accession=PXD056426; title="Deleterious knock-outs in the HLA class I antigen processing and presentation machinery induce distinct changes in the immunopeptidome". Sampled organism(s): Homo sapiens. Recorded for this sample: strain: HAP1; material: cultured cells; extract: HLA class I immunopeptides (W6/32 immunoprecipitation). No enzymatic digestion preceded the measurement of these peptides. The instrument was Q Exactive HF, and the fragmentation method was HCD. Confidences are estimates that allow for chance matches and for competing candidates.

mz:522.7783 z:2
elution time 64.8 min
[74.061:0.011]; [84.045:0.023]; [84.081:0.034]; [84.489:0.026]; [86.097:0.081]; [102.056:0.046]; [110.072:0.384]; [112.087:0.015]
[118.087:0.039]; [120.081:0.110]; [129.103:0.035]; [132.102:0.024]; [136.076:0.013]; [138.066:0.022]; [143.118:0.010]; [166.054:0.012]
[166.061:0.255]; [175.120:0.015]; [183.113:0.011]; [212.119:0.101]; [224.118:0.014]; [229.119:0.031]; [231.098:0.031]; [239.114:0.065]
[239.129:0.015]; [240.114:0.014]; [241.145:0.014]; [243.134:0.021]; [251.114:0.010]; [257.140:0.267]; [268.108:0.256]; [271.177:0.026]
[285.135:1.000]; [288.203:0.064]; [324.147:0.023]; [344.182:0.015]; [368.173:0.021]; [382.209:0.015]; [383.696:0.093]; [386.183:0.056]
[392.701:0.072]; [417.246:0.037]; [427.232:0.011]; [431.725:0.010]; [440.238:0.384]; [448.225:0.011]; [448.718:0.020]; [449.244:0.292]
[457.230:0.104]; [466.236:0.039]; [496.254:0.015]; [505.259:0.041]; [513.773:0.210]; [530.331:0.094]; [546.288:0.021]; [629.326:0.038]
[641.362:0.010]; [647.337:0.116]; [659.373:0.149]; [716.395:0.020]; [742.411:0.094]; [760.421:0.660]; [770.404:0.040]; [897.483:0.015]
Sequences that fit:
1. FHTELERL - 0.99
Modified residues: none; Molecular formula: C47H73N13O14; Theoretical neutral mass: 1043.5400 Da; Precursor mass error: +2.0 ppm; Explained intensity: 75%; Bond coverage: 7 of 7; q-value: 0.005; Species: Homo sapiens; Measured neutral mass: 1043.542 Da
Explained peaks:
132.102  y(1)+
288.203  y(2)+
417.246  y(3)+
530.331  y(4)+
659.373  y(5)+
760.421  y(6)+
897.483  y(7)+
449.244  y(7)++
285.135  b(2)+
386.183  b(3)+
457.230  b(7)++
271.177  y(2)-NH3+
641.362  y(5)-H2O+
742.411  y(6)-H2O+
440.238  y(7)-H2O++
368.173  b(3)-H2O+
448.225  b(7)-H2O++
448.718  b(7)-NH3++
257.140  a(2)+
513.773  prec-H2O++
231.098  int(TE)
239.114  int(HT)
243.134  int(EL)
344.182  int(TEL)
74.061  immonium T
84.045  immonium E-H2O
86.097  immonium L/I
102.056  immonium E
110.072  immonium H
112.087  immonium R-NH3
120.081  immonium F